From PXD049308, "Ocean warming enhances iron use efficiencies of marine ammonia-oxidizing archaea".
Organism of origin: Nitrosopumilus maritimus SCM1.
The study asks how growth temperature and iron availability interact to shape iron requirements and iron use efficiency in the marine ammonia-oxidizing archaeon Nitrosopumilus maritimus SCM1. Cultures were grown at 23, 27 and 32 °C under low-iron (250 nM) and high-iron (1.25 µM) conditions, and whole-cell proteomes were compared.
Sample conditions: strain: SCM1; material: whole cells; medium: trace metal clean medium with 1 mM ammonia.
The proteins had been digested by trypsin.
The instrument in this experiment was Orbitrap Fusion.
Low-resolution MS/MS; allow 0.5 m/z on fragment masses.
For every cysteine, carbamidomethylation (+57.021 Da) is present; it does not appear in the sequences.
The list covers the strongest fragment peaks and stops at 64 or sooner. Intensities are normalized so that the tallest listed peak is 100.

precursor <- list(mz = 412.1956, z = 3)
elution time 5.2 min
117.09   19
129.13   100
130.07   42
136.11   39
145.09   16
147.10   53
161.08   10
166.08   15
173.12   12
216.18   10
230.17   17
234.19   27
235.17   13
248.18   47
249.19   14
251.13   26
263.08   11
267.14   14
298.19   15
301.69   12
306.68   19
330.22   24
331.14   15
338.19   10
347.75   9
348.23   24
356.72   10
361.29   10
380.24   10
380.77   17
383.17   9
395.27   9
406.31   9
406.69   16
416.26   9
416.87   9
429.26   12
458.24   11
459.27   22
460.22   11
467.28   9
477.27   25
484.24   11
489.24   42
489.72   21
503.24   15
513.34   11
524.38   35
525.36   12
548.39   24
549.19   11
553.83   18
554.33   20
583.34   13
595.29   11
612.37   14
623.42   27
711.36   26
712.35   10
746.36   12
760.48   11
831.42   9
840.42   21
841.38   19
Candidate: GSIHEYAENSK
Confidence: 99%
Elemental formula: C52H79N15O20 | Monoisotopic mass: 1233.5626 Da | Precursor error: +1.9 ppm | Protein match: Abortive phage infection protein C-terminal domain-containing protein (Nmar_1444, A9A3S8) | Precursor neutral mass: 1233.565 Da | Order not fixed by the main ion series: G1-S2
Interpreted peaks: y1 = 147.10, y2 = 234.19, y3 = 348.23, y4 = 477.27, y5 = 548.39, y6 = 711.36, y7 = 840.42, y8^2 = 489.24, b2 = 145.09, b4 = 395.27, b5 = 524.38, y1-H2O = 129.13, y2-H2O = 216.18, y3-H2O = 330.22, y4-H2O = 459.27, a2 = 117.09, a3 = 230.17, imm. Y = 136.11, b5+i = 525.36, y6+i = 712.35